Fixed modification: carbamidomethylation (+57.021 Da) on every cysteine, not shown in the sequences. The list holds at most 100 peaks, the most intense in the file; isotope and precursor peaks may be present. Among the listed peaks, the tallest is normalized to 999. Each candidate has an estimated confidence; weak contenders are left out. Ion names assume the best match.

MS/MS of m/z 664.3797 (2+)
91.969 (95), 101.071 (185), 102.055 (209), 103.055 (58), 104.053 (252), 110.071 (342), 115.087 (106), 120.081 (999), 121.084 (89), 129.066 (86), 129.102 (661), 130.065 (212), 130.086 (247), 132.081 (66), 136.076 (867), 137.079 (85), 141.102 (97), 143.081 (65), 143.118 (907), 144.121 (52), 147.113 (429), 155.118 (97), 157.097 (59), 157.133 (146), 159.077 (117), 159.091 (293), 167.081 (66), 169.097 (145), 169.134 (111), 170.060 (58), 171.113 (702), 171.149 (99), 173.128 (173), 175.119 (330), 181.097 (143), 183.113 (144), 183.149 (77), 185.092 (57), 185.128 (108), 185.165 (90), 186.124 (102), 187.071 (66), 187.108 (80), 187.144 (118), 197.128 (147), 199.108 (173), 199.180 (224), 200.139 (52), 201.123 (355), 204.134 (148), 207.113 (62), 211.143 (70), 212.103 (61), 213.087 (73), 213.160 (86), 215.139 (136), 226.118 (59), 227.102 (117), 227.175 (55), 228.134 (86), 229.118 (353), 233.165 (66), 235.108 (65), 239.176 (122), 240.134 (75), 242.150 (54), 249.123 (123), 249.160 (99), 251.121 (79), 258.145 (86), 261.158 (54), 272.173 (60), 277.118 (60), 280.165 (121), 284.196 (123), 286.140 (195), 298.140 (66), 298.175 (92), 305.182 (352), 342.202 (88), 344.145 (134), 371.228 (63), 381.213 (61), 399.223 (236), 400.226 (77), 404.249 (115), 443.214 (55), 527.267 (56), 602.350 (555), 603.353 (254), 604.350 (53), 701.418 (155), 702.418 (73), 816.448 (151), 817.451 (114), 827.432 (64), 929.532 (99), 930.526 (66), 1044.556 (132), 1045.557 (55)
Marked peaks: 147.113 y1, 204.134 y2, 305.182 y3, 404.249 y4, 602.350 y6, 701.418 y7, 816.448 y8, 929.532 y9, 1044.556 y10, 171.113 b2, 284.196 b3, 399.223 b4, 129.102 y1-H2O, 130.086 y1-NH3, 186.124 y2-H2O, 187.108 y2-NH3, 381.213 b4-H2O, 143.118 a2, 371.228 a4, 240.134 internal VTG-H2O, 258.145 internal VTG, 280.165 internal VPT-H2O, 298.175 internal VPT, 342.202 internal LLD, 344.145 internal DLD, 443.214 internal DLDV, 144.121 a2 M+1, 400.226 b4 M+1, 603.353 y6 M+1, 702.418 y7 M+1, 817.451 y8 M+1, 1045.557 y10 M+1
Putative peptide: GLLDLDVPTVTGK
Reliability: almost certain, 99%
PTMs: none | Calculated monoisotopic mass: 1326.7395 Da | Matched intensity: 40% | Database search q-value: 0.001 | Observed mass: 1326.745 Da | Stretches of unproven order: G1-L2, P8-T9

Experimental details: The protease here was trypsin. Tandem mass spectra were obtained on Q Exactive by means of HCD fragmentation.